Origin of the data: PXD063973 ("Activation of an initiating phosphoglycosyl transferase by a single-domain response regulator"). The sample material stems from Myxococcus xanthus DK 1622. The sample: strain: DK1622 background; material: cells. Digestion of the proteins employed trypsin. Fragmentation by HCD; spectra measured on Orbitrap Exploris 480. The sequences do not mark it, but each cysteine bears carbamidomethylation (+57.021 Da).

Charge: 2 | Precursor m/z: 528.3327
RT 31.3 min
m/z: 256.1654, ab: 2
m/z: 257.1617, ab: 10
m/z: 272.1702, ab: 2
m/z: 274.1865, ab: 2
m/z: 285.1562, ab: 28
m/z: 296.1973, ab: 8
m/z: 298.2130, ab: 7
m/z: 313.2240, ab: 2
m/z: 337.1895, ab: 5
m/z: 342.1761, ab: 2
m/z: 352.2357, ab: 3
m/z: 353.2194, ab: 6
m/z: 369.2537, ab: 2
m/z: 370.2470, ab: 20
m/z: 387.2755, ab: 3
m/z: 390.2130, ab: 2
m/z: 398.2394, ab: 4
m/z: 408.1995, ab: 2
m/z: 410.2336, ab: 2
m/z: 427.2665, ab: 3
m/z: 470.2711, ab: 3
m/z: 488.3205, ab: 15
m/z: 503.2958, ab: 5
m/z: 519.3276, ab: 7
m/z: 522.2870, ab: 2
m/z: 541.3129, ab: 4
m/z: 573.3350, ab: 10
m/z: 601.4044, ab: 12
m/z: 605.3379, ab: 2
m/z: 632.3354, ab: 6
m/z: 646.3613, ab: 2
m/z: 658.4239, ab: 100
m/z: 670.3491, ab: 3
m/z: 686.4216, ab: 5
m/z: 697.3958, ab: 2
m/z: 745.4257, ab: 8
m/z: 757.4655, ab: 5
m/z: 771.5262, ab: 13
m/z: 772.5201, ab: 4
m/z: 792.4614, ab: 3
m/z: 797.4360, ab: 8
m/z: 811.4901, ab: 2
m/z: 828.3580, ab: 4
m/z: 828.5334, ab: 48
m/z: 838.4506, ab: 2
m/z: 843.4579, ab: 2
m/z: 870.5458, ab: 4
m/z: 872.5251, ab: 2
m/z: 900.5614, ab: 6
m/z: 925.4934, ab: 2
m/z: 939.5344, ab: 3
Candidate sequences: {"GGLGIGLTLVR": "almost certain, 99%"}
Modifications: none
Calculated monoisotopic mass: 1054.6499 Da
Bond coverage: 7 of 10
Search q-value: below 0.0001
Observed mass: 1054.651 Da
Residues the ladder does not order: G1-L3, V10-R11
Peak identities: 257.1617 -> y2-NH3 | 274.1865 -> y2 | 285.1562 -> b4 | 370.2470 -> y3-NH3 | 387.2755 -> y3 | 398.2394 -> b5 | 488.3205 -> y4 | 519.3276 -> prec-H2O(2+) | 601.4044 -> y5 | 658.4239 -> y6 | 828.5334 -> y8